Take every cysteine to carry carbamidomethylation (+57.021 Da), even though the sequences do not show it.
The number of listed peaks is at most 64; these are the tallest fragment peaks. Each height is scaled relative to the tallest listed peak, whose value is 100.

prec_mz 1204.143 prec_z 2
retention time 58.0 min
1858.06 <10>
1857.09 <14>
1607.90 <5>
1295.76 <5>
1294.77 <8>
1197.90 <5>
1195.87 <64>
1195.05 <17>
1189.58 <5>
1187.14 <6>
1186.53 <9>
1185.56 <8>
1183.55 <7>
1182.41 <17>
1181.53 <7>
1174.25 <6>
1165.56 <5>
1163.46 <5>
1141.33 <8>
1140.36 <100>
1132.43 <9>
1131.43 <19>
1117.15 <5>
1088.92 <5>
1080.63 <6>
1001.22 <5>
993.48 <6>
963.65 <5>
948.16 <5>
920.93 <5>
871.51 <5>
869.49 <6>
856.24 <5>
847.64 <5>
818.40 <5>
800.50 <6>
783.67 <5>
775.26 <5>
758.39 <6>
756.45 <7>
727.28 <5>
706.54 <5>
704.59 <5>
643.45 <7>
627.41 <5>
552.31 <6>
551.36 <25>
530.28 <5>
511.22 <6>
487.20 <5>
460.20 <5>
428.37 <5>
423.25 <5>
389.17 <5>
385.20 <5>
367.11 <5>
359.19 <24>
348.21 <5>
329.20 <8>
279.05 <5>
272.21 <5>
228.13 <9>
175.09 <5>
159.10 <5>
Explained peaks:
551.36 → y4+
963.65 → y8+
1607.90 → y14+
359.19 → b3+ +RSD
487.20 → b4+ +Q
800.50 → b7+ +TVI
1857.09 → b17+
869.49 → b8-H2O+
1131.43 → b10+ or b20++
1195.05 → precursor-H2O++
552.31 → y4+ iso1
1858.06 → b17+ iso1
Best hit: RSDQTVISPFQANLIADTFRK, 90%
Bonds covered: 5 of 20 | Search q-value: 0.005 | Measured neutral mass: 2406.271 Da | Order taken from the database: R1-D3, T5-I7, S8-N13, L14-D17, T18-K21

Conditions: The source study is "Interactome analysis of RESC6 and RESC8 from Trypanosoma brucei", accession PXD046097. Sample from Trypanosoma brucei. Recorded for this sample: strain: procyclic form 29-13; material: mitochondrial extract; extract: streptavidin pulldown of biotinylated proteins; genotype: RESC8-TurboID, RESC14 RNAi. The proteins were cleaved with trypsin. Spectra were acquired by HCD fragmentation; the instrument was Orbitrap Fusion Lumos. Expect fragment mass errors of up to 0.5 m/z.